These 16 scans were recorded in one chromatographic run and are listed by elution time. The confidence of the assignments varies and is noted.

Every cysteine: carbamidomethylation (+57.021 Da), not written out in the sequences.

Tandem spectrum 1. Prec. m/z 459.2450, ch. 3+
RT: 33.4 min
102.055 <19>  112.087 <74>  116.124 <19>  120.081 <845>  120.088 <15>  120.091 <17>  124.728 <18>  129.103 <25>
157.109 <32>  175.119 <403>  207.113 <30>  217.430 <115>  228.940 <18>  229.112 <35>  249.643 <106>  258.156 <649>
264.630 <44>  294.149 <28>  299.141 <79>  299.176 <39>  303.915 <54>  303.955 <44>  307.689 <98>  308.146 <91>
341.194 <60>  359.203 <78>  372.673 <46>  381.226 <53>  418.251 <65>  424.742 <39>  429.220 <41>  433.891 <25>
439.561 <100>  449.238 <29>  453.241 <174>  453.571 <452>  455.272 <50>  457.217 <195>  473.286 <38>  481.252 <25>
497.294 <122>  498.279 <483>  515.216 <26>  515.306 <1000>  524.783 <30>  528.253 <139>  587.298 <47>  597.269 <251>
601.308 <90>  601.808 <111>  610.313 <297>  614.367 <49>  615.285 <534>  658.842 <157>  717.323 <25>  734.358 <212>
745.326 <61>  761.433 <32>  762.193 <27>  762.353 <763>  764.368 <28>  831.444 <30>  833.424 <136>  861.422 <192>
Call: RGNEASFVPSRR
P(correct): 99%
Not ruled out: none
Share of listed intensity explained: 88%
From protein: Myosin-11 (Myh11, O08638)
Residues: 1930-1941
Observed mass: 1374.713 Da
Stretches of unproven order: G2-N3, S10-R11
Assigned peaks:
102.055  imm E
112.087  imm R-NH3
120.081  imm F
157.109  y1-H2O
175.119  y1
229.112  b4 2+
249.643  y4-NH3 2+
258.156  y4 2+
264.630  b5 2+
299.141  b6-H2O 2+
299.176  y5-NH3 2+
307.689  y5 2+
308.146  b6 2+
341.194  int PSR
372.673  b7-H2O 2+
381.226  y6 2+
418.251  y3
424.742  y7 2+
429.220  a4
453.241  prec-H2O 3+
453.571  prec-NH3 3+
457.217  b4
497.294  y4-H2O
498.279  y4-NH3
515.306  y4
524.783  y9 2+
528.253  b5
597.269  b6-H2O
601.308  b11 2+
601.808  b11 2+ isotope
610.313  y11 2+
615.285  b6
734.358  a7
745.326  b7-NH3
762.353  b7
831.444  y7-NH3
833.424  a8
861.422  b8

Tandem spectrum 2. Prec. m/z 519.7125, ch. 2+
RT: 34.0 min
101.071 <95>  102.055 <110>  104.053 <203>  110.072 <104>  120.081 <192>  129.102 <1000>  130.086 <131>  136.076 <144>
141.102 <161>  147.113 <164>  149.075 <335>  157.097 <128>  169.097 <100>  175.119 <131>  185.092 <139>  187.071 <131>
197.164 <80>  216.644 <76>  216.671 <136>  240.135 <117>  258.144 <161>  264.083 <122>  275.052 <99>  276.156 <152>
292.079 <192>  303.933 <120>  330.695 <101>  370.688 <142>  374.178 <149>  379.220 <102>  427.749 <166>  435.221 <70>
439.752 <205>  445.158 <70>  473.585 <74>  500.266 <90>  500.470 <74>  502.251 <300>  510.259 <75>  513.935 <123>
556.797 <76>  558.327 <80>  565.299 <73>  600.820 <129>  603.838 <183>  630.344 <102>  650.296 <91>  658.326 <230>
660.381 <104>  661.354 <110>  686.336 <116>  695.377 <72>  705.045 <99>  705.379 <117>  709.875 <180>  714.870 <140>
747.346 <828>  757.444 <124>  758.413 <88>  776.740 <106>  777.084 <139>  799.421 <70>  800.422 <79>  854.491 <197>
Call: MCPGMSEAR
P(correct): 90%
Not ruled out: none
Share of listed intensity explained: 19%
From protein: Mas-related G-protein coupled receptor member F (Mrgprf, Q8VCJ6)
Residues: 17-25
Observed mass: 1037.410 Da
Stretches of unproven order: M1-C2, G4-A8
Assigned peaks:
102.055  imm E
104.053  imm M
175.119  y1
264.083  a2
292.079  b2
374.178  y7 2+
650.296  y6
747.346  y7
Probable co-eluting peptide: KIGEEEIQKPEEK (3+), giving y1 147.113, y2 276.156, y4 502.251, y5 630.344, b6 686.336, b7 799.421

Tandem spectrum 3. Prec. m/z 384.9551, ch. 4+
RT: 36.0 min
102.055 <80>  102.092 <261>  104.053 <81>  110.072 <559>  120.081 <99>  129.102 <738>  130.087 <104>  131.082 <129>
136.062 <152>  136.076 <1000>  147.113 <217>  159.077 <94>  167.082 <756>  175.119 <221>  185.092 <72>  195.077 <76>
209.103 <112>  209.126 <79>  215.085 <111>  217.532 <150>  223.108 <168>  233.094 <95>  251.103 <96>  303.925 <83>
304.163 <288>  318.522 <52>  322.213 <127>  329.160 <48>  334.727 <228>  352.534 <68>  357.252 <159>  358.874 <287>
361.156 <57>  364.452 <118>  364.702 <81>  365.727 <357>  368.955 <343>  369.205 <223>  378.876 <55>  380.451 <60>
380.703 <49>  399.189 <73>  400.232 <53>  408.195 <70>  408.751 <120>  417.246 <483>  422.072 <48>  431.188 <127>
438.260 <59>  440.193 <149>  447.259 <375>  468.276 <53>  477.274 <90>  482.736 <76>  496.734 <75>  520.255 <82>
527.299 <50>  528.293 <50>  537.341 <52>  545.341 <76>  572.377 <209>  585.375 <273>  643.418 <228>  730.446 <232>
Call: HAEM[Oxidation]VHTGLKLER
P(correct): 99%
Not ruled out: none
Share of listed intensity explained: 31%
From protein: Adenylyl cyclase-associated protein 1 (Cap1, P40124)
Residues: 71-83
Observed mass: 1535.791 Da
Stretches of unproven order: H1-A2, E3-V5, T7-G8
Assigned peaks:
102.055  imm E
104.053  imm M
110.072  imm H
175.119  y1
209.103  b2
209.126  y3 2+
304.163  y2
318.522  y8 3+
361.156  b6 2+
368.955  prec-CH4SO 4+
369.205  prec-CH4SO 4+ isotope
380.451  prec-H2O 4+
380.703  prec-NH3 4+
400.232  y7-NH3 2+
408.751  y7 2+
417.246  y3
431.188  b8-H2O 2+
440.193  b8 2+
468.276  y8-H2O 2+
477.274  y8 2+
496.734  b9 2+
520.255  b5-CH4SO
545.341  y4
Probable co-eluting peptide: EMYSASKPLK (3+), giving y1 147.113, y3 357.252, y5 572.377, y6 643.418, y7 730.446

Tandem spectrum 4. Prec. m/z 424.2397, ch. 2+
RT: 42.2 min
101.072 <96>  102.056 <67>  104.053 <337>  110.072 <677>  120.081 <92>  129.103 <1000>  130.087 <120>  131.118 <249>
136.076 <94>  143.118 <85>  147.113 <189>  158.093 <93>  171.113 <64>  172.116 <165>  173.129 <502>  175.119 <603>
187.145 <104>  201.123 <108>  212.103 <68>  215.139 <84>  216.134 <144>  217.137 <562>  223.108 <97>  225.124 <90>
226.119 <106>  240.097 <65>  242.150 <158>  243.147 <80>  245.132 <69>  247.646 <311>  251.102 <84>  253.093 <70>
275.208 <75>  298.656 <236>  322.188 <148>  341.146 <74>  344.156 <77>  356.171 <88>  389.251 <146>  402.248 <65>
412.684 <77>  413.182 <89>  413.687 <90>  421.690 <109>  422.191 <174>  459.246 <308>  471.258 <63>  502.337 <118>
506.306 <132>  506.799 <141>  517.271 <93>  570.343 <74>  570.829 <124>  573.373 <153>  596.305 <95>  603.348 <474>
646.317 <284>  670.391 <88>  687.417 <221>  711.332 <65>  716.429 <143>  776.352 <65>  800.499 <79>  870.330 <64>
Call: MLSGQALK
P(correct): 90%
Not ruled out: none
Share of listed intensity explained: 28%
From protein: ATP-dependent translocase ABCB1 (Abcb1a, P21447)
Residues: 874-881
Observed mass: 846.465 Da
Stretches of unproven order: S3-L7
Assigned peaks:
101.072  imm Q
104.053  imm M
129.103  y1-H2O
130.087  y1-NH3
147.113  y1
217.137  a2
245.132  b2
603.348  y6
716.429  y7
Probable co-eluting peptide: LQQTLNALNKK (3+), giving b2 242.150, y2 275.208, y3 389.251, b4 471.258, y4 502.337, y5 573.373, y6 687.417, y7 800.499

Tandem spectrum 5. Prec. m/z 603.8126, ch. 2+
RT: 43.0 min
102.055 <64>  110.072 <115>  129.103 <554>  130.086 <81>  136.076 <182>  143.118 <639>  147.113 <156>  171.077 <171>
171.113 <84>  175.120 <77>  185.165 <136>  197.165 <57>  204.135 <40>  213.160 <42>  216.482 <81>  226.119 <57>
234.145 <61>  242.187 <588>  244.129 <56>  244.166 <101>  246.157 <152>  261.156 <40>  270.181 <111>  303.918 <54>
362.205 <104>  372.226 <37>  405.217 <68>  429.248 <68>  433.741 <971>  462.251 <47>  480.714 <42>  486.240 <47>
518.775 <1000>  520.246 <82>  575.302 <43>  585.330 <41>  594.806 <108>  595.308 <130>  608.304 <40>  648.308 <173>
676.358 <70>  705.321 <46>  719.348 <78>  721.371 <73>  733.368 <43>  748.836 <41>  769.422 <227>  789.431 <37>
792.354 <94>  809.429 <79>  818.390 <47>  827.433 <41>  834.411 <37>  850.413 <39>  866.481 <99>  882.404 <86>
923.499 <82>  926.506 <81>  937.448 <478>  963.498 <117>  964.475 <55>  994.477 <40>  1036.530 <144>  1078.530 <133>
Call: KDSSITGELEK
P(correct): 90%
Not ruled out: none
Share of listed intensity explained: 18%
From protein: Myosin-11 (Myh11, O08638)
Residues: 206-216
Observed mass: 1205.611 Da
Stretches of unproven order: G7-E8, L9-E10
Assigned peaks:
102.055  imm E
129.103  y1-H2O
130.086  y1-NH3
147.113  y1
226.119  b2-H2O
244.129  b2
575.302  y5
594.806  prec-H2O 2+
595.308  prec-NH3 2+
676.358  y6
789.431  y7
818.390  b8
963.498  y9
1078.530  y10

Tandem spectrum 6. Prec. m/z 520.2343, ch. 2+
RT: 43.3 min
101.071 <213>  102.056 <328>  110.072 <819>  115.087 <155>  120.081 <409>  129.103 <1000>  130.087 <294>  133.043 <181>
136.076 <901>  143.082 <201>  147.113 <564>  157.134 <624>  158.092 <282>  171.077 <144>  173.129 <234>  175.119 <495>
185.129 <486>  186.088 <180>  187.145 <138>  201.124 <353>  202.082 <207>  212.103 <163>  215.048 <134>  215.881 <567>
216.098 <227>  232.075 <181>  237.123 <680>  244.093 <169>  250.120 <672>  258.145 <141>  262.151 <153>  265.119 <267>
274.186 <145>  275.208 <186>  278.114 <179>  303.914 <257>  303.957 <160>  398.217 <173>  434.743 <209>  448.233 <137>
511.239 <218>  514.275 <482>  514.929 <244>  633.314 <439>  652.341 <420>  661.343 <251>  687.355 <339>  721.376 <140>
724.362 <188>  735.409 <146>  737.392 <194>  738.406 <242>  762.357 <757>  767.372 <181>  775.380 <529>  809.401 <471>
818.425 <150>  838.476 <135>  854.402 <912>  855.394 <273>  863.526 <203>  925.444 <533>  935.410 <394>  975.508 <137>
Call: NYENALCR
P(correct): 99%
Not ruled out: none
Share of listed intensity explained: 21%
From protein: Cytochrome c oxidase assembly protein COX19 (Cox19, Q8K0C8)
Residues: 45-52
Observed mass: 1038.454 Da
Stretches of unproven order: N1-Y2, N4-A5, L6-C7
Assigned peaks:
102.056  imm E
133.043  imm C(cam)
136.076  imm Y
158.092  y1-NH3
175.119  y1
250.120  a2
278.114  b2
448.233  y3
633.314  y5
762.357  y6

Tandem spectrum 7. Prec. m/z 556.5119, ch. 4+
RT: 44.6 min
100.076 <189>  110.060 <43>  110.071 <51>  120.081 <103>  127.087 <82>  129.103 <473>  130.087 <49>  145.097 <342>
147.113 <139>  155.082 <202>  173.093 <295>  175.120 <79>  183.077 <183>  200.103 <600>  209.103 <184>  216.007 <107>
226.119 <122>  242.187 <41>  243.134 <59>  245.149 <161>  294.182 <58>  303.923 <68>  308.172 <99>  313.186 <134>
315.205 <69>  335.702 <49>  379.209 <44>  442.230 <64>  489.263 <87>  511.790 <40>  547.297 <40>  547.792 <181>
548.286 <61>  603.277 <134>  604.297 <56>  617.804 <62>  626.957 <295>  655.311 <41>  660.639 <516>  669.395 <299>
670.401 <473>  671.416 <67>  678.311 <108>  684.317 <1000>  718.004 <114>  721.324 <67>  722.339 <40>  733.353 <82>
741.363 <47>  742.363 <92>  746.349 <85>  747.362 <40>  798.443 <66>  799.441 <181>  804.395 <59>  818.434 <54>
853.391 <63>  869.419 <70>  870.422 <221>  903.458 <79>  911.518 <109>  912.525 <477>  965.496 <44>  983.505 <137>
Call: ATATACRPCPCPYIDASRR
P(correct): 99%
Not ruled out: none
Share of listed intensity explained: 36%
From protein: Basement membrane-specific heparan sulfate proteoglycan core protein (Hspg2, Q05793)
Residues: 806-824
Observed mass: 2222.018 Da
Stretches of unproven order: C6-R7, P8-C9, P10-C11, P12-D15, A16-R18
Assigned peaks:
145.097  a2
155.082  b2-H2O
173.093  b2
175.120  y1
226.119  b3-H2O
245.149  y4 2+
489.263  y8 2+
603.277  y14 3+
617.804  y10 2+
626.957  y15 3+
660.639  y16 3+
684.317  y17 3+
718.004  y18 3+
746.349  y12 2+
Probable co-eluting peptide: AQLEPVASPAK (2+), giving y1 147.113, b2 200.103, b3 313.186, y3 315.205, b4 442.230, y7 669.395, y8 798.443, y9 911.518

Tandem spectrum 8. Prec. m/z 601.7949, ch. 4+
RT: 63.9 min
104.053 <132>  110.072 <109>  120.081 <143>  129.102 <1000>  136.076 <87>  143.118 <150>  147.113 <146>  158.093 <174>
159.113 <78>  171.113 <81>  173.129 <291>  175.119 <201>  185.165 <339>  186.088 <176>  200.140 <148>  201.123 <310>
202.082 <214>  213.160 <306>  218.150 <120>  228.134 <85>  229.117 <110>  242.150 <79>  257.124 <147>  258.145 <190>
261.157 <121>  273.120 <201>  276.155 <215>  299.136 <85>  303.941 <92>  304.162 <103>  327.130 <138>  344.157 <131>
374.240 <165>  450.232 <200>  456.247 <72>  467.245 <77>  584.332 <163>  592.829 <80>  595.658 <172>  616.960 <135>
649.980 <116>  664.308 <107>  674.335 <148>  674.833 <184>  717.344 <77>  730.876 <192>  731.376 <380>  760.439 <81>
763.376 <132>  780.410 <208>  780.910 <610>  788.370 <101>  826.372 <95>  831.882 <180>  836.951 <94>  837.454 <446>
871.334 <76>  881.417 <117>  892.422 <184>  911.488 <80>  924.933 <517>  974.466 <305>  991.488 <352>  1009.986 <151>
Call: ISNAAVSVNDHSALAQFCKDEK
P(correct): 90%
Not ruled out: none
Share of listed intensity explained: 39%
From protein: Trifunctional purine biosynthetic protein adenosine-3 (Gart, Q64737)
Residues: 45-66
Observed mass: 2403.150 Da
Stretches of unproven order: I1-S2, N3-A4, N9-D10, H11-Q16, F17-D20
Assigned peaks:
110.072  imm H
120.081  imm F
129.102  y1-H2O
147.113  y1
173.129  a2
201.123  b2
242.150  int AAV
257.124  int NAA
258.145  y2-H2O
273.120  int SNA
276.155  y2
344.157  int SNAA
616.960  y16 3+
649.980  y17 3+
717.344  y12 2+
826.372  y6
831.882  y14 2+
881.417  y15 2+
924.933  y16 2+
974.466  y17 2+
1009.986  y18 2+

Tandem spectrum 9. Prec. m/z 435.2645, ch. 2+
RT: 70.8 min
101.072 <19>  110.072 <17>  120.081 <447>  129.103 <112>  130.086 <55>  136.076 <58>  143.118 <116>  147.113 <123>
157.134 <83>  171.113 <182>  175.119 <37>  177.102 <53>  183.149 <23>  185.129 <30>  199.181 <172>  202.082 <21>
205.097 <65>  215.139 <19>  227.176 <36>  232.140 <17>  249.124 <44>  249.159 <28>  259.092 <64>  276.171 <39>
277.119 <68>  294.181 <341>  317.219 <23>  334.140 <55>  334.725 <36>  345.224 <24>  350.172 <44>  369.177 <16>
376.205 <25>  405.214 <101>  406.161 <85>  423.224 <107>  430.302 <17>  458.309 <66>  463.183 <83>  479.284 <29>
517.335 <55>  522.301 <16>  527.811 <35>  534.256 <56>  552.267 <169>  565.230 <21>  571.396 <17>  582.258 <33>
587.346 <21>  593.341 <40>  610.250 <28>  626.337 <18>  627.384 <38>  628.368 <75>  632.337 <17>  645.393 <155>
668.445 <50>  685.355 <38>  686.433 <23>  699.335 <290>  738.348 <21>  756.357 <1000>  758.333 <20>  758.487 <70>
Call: SNPLAVLR
P(correct): 30%
Not ruled out: none of these [70%]
Observed mass: 868.514 Da
Assigned peaks:
175.119  y1
202.082  b2
334.725  y6 2+
458.309  y4
571.396  y5
668.445  y6

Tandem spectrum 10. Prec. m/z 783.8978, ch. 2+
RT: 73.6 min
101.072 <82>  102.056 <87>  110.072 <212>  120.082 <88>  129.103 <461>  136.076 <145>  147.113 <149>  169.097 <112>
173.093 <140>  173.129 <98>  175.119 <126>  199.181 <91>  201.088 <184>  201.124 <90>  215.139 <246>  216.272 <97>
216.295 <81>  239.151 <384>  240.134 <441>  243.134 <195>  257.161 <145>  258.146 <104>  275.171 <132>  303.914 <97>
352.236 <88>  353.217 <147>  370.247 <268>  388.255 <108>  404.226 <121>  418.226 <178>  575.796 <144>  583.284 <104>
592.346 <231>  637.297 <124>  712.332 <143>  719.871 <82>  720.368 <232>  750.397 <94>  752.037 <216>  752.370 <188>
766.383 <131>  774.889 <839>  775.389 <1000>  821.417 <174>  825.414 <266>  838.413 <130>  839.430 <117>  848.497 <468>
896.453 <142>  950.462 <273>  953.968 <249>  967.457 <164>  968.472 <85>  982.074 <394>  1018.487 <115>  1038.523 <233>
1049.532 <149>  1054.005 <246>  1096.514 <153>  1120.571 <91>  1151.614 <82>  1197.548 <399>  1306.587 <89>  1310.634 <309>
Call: QKITEEMDGFLQK
P(correct): 99%
Not ruled out: none
Share of listed intensity explained: 48%
From protein: Phosphomannomutase 2 (Pmm2, Q9Z2M7)
Residues: 18-30
Observed mass: 1565.781 Da
Stretches of unproven order: T4-E5, M7-D8, G9-F10
Assigned peaks:
101.072  a1
102.056  imm E
120.082  imm F
129.103  y1-H2O
147.113  y1
215.139  int IT
239.151  b2-H2O
240.134  b2-NH3
257.161  b2
258.146  y2-NH3
275.171  y2
352.236  b3-H2O
353.217  b3-NH3
370.247  b3
388.255  y3
592.346  y5
719.871  y12 2+
774.889  prec-H2O 2+
775.389  prec-NH3 2+
838.413  y7
967.457  y8
1197.548  y10
1310.634  y11

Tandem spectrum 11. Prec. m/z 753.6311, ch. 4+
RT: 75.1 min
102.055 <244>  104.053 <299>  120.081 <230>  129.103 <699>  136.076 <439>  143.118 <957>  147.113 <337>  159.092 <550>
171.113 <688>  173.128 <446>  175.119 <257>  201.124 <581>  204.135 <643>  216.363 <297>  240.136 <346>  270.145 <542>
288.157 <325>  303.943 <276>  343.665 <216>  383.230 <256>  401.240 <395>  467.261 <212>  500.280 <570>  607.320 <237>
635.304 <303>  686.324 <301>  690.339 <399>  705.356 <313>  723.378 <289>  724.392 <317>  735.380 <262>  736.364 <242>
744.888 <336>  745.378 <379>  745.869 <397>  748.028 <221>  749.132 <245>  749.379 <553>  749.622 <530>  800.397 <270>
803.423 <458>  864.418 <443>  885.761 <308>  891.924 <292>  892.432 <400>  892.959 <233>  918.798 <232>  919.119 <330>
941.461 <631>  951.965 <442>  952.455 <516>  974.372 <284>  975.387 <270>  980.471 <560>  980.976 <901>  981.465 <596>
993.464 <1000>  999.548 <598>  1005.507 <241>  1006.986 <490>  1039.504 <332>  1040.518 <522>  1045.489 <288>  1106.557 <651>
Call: EKVWAHYEERPVEEVMPVLEEKER
P(correct): 90%
Not ruled out: none
Share of listed intensity explained: 31%
From protein: Staphylococcal nuclease domain-containing protein 1 (Snd1, Q78PY7)
Residues: 655-678
Observed mass: 3010.495 Da
Stretches of unproven order: E1-K2, W4-E14, P17-V18, E20-E23
Assigned peaks:
102.055  a1
104.053  imm M
136.076  imm Y
159.092  imm W
175.119  y1
240.136  b2-H2O
500.280  y8 2+
690.339  y5
735.380  y12-H2O 2+
749.132  prec-H2O 4+
749.379  prec-NH3 4+
803.423  y6
885.761  y21 3+
891.924  b14 2+
892.432  b14 2+ isotope
918.798  y22 3+
941.461  b15 2+
999.548  y8
1006.986  b16 2+
1040.518  y17-H2O 2+
Probable co-eluting peptide: ISSLLEEQFQQGK (2+), giving y1 147.113, b2 201.124, y2 204.135, b3 288.157, b4 401.240, y5 607.320, y7 864.418, y8 993.464, y9 1106.557

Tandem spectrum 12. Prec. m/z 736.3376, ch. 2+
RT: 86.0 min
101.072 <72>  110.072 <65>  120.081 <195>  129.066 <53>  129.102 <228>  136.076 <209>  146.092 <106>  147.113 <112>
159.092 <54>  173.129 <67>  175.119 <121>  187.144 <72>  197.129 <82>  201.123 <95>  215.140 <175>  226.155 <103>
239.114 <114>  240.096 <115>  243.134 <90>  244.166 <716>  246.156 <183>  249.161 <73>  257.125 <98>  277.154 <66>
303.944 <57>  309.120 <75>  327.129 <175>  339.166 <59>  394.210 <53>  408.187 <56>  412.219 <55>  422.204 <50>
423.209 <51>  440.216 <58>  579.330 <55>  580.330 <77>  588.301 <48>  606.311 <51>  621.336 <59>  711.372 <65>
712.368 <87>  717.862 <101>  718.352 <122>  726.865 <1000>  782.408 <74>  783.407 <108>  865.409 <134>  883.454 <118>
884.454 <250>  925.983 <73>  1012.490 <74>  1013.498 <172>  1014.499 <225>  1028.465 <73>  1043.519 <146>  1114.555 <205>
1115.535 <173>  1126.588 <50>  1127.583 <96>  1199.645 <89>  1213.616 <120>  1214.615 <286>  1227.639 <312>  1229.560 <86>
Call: ELNSYEDFLDAR
P(correct): 99%
Not ruled out: none
Share of listed intensity explained: 17%
From protein: Leucyl-cystinyl aminopeptidase (Lnpep, Q8C129)
Residues: 504-515
Observed mass: 1470.661 Da
Stretches of unproven order: E1-L2, N3-S4, E6-D7, F8-D10
Assigned peaks:
120.081  imm F
136.076  imm Y
175.119  y1
215.140  a2
243.134  b2
246.156  y2
339.166  b3-H2O
621.336  y5
718.352  y6-H2O
865.409  y7
1028.465  y8

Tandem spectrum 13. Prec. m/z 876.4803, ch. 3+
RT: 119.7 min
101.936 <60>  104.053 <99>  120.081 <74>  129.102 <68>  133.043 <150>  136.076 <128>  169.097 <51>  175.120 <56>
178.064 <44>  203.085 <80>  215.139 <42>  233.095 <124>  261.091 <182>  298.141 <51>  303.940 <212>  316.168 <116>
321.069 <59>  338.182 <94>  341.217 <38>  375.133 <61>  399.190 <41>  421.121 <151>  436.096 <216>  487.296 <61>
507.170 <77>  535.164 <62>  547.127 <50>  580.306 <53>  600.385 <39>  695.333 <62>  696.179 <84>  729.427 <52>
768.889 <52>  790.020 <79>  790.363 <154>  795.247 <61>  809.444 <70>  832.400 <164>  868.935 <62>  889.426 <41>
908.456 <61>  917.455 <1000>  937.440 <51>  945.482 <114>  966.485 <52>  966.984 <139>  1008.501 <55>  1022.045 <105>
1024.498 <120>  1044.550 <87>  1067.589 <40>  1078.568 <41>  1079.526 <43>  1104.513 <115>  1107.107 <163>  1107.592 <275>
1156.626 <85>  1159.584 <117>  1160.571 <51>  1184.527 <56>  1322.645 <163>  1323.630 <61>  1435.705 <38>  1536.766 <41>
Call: MALVGLGVSHSVLKQVAEQFLNMR
P(correct): 90%
Not ruled out: none
Share of listed intensity explained: 14%
From protein: Cytochrome b-c1 complex subunit 2, mitochondrial (Uqcrc2, Q9DB77)
Residues: 218-241
Observed mass: 2626.419 Da
Stretches of unproven order: M1-A2, G7-V16, E18-M23
Assigned peaks:
104.053  imm M
120.081  imm F
175.120  y1
203.085  b2
316.168  b3
937.440  y7
1008.501  y8
1022.045  y18 2+
1078.568  y19 2+
1107.107  y20 2+
1156.626  y21 2+
Probable co-eluting peptide: MECCDVPAETLYDVLHDIEYR (3+), giving b2 261.091, y2 338.182, b3 421.121, y4 580.306, y5 695.333, b5 696.179, b6 795.247, y6 832.400, y7 945.482, y8 1044.550, y10 1322.645, y12 1536.766

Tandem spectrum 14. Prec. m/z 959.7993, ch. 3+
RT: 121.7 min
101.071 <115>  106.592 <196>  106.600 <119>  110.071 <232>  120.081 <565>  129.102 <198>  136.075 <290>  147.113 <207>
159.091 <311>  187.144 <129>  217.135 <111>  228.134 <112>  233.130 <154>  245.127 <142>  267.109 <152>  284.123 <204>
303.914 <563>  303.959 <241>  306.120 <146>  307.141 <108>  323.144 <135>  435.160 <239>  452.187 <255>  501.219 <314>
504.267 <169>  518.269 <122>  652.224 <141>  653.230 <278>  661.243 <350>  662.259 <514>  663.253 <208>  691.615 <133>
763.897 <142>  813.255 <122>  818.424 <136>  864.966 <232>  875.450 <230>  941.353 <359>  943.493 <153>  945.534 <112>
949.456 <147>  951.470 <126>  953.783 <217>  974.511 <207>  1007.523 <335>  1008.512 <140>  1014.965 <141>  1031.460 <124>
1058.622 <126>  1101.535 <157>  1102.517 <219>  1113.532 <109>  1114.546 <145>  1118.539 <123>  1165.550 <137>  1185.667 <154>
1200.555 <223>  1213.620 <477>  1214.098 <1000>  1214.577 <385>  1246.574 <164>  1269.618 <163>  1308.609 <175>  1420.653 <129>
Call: QGHEPPTFTGWFLAWDPFKWSNTK
P(correct): 60%
Not ruled out: none of these [40%]
Observed mass: 2876.376 Da
Assigned peaks:
101.071  a1
110.071  imm H
120.081  imm F
129.102  y1-H2O
147.113  y1
159.091  imm W
306.120  b3-NH3
323.144  b3
435.160  b4-NH3
452.187  b4
504.267  y8 2+
953.783  prec-H2O 3+
1007.523  y8
1113.532  b19-NH3 2+
1269.618  y21-NH3 2+

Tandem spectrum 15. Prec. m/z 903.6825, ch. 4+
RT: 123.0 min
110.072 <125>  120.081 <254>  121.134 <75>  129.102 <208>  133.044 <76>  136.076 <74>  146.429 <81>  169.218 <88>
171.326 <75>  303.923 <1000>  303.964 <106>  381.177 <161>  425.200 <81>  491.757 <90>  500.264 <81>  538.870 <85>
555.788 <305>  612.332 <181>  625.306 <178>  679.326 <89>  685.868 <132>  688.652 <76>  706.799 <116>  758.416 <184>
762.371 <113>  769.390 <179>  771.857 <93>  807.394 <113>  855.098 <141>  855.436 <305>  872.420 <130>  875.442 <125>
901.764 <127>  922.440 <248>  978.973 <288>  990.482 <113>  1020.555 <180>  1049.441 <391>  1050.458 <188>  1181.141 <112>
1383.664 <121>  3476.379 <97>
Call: DRWYQADNPPADLLLTEDEFLSFLHPEHSR
P(correct): 90%
Not ruled out: none
Share of listed intensity explained: 39%
From protein: 45 kDa calcium-binding protein (Sdf4, Q61112)
Residues: 201-230
Observed mass: 3610.701 Da
Stretches of unproven order: D1-N8, P9-L13, T16-E17, D18-F23, P26-R30
Assigned peaks:
110.072  imm H
120.081  imm F
136.076  imm Y
381.177  int PPAD
625.306  y5
706.799  b12-NH3 2+
762.371  y6
771.857  b13 2+
807.394  y13 2+
855.098  y22 3+
855.436  y22 3+ isotope
875.442  y7
922.440  y15 2+
978.973  y16 2+
1049.441  b8

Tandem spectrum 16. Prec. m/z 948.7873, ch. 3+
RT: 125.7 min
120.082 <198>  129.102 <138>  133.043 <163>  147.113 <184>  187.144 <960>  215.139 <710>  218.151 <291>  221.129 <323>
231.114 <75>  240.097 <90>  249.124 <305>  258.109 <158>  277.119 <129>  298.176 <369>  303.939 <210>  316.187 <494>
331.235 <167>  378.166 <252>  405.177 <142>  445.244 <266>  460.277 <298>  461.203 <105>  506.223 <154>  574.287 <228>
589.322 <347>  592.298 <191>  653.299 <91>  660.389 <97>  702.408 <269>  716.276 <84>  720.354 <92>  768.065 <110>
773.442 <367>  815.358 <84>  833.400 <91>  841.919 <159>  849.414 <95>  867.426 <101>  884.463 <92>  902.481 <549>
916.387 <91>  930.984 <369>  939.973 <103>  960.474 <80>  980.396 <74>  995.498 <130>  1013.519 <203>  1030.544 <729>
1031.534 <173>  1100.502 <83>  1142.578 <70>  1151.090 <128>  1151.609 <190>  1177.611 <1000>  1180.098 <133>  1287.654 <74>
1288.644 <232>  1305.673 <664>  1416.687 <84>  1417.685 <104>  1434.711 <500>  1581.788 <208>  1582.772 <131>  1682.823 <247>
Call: ARGPTGVEMEALTSAAMAALTVYDMCK
P(correct): 60%
Not ruled out: ELSADGAQEAIGTQRQSKSEHEASDAK as its M+1 isotope [5%]; none of these [35%]
More than one sequence is compatible with the scan.
Observed mass: 2843.340 Da
Assigned peaks (top candidate):
129.102  y1-H2O
133.043  imm C(cam)
147.113  y1
506.223  b10-NH3 2+
716.276  y5
815.358  y6
916.387  y7
1100.502  y9

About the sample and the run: The sample derives from Mus musculus. Sample details: genotype: wild type; health: healthy. Proteolysis was carried out with trypsin. Fragmentation: HCD; instrument: Q Exactive HF-X.